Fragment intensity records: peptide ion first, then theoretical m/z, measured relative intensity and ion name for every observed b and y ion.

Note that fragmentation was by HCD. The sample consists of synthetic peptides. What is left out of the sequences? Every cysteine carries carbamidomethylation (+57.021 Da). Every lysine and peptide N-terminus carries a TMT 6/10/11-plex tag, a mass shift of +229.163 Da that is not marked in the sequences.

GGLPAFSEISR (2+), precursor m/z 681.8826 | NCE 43
175.119: 719 <y1>
262.151: 170 <y2>
287.192: 180 <b1>
344.213: 779 <b2>
375.235: 350 <y3>
457.297: 999 <b3>
554.350: 70 <b4>
591.310: 80 <y5>
625.387: 649 <b5>
738.378: 60 <y6>
772.456: 150 <b6>
809.415: 50 <y7>
859.488: 110 <b7>
906.468: 270 <y8>
988.530: 150 <b8>
1019.552: 20 <y9>
1076.573: 30 <y10>
1101.614: 10 <b9>
1188.646: 70 <b10>

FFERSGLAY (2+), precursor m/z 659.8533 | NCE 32
182.081: 493 <y1>
253.118: 454 <y2>
366.202: 13 <y3>
377.239: 363 <b1>
405.229: 389 <b4++>
448.745: 91 <b5++>
477.256: 169 <b6++>
524.307: 246 <b2>
533.798: 454 <b7++>
569.316: 999 <b8++>
653.350: 480 <b3>
666.357: 467 <y6>
795.400: 130 <y7>
809.451: 39 <b4>
942.468: 545 <y8>
953.504: 39 <b6>
1066.588: 91 <b7>
1137.625: 52 <b8>

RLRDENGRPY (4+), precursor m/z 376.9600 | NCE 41
182.081: 90 <y1>
193.639: 192 <b1++>
219.157: 218 <b3+++>
257.499: 794 <b4+++>
279.134: 999 <y2>
300.514: 64 <b5+++>
328.232: 205 <b3++>
357.535: 218 <b7+++>
385.745: 205 <b4++>
386.271: 64 <b1>
435.235: 64 <y3>
450.267: 166 <b5++>
492.257: 410 <y4>
499.355: 154 <b2>
507.288: 115 <b6++>
535.799: 333 <b7++>
560.281: 64 <y9++>
606.299: 154 <y5>
735.342: 90 <y6>

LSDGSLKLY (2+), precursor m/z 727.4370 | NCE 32
182.081: 30 <y1>
343.254: 380 <b1>
430.286: 130 <b2>
545.313: 999 <b3>
580.358: 819 <b7++>
602.335: 70 <b4>
636.900: 749 <b8++>
652.423: 220 <y3>
689.367: 170 <b5>
765.507: 90 <y4>
802.451: 160 <b6>
852.539: 60 <y5>
909.561: 999 <y6>
1024.588: 170 <y7>
1111.620: 599 <y8>

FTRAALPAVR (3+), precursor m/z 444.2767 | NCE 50
175.119: 999 <y1>
221.642: 20 <y4++>
274.187: 80 <y2>
317.697: 260 <b3++>
345.224: 150 <y3>
353.216: 130 <b4++>
377.239: 360 <b1>
388.734: 180 <b5++>
442.277: 310 <y4>
445.276: 70 <b6++>
478.286: 190 <b2>
493.803: 10 <b7++>
555.361: 50 <y5>
626.398: 70 <y6>
634.387: 30 <b3>
697.436: 70 <y7>
705.424: 100 <b4>
776.462: 70 <b5>